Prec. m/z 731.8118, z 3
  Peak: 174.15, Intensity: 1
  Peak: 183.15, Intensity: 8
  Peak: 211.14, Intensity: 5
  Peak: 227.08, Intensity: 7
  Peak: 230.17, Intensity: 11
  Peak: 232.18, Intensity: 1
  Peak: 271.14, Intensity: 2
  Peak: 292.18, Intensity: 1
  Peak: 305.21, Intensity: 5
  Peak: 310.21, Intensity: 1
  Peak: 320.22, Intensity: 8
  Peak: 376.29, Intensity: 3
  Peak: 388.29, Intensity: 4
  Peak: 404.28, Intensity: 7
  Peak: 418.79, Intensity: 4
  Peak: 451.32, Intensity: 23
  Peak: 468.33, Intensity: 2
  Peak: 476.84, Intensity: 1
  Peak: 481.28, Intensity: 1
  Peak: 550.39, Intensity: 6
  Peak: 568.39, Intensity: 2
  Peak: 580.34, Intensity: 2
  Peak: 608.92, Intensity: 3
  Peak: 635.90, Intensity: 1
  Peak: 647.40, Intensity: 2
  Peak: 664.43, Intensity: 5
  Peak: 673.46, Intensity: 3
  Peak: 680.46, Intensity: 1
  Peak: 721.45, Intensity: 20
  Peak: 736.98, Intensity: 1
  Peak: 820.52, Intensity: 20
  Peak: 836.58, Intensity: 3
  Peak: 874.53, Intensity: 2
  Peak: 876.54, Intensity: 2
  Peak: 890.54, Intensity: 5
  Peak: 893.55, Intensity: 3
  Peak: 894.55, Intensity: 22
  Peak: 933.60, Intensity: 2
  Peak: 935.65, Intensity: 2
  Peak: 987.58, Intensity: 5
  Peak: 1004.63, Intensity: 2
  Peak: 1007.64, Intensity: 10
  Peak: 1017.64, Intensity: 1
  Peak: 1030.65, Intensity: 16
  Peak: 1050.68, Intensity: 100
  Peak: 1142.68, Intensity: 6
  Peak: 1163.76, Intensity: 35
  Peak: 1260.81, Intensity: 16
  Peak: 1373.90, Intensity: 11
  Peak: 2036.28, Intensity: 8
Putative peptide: [+304.2071]-VK[+304.2071]VDIPIVGNVK[+304.2071] - almost certain, 99%
Bonds covered: 11 of 11; Observed mass: 2192.414 Da; Stretches of unproven order: none
Peaks accounted for:
183.15 → IP-CO internal
211.14 → IP internal
271.14 → VGN internal
305.21 → tag ion
310.21 → PIV internal
376.29 → a1+
404.28 → b1+
418.79 → b2++
451.32 → y1+
468.33 → b3++
481.28 → PIVGN internal
550.39 → y2+
580.34 → PIVGNV internal
647.40 → y3-NH3+
664.43 → y3+
721.45 → y4+
736.98 → b8++
820.52 → y5+
836.58 → b2+
933.60 → y6+
935.65 → b3+
1030.65 → y7+
1050.68 → b4+
1163.76 → b5+
1260.81 → b6+
1373.90 → b7+

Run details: The proteins underwent trypsin digestion. Mass spectrometer: Orbitrap Exploris 480. The software merged each recognised isotope cluster into one peak at charge 1.